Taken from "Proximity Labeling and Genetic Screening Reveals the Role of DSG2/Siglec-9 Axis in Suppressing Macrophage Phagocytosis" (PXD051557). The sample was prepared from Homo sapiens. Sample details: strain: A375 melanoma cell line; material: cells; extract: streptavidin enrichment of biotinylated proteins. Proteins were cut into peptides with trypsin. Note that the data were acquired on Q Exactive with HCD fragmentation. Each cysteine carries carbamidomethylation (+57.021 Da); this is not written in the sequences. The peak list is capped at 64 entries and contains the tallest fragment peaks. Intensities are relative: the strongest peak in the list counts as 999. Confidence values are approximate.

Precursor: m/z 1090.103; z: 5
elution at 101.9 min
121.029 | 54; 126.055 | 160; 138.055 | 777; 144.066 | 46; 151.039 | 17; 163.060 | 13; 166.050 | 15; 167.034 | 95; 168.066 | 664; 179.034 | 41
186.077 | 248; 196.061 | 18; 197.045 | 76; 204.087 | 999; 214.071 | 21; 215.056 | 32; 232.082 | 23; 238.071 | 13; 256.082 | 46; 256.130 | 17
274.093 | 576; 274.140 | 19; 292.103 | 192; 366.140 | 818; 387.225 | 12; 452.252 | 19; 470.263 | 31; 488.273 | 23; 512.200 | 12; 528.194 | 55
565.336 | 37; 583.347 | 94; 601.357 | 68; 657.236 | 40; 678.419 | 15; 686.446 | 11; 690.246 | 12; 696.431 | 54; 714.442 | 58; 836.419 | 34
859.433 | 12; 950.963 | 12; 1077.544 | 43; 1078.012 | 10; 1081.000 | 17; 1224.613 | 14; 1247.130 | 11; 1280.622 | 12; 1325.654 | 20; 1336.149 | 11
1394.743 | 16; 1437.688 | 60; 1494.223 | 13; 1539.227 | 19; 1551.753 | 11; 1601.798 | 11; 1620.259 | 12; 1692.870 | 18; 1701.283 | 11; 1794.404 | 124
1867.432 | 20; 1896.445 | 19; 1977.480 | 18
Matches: unidentified
Measured neutral mass: 5445.479 Da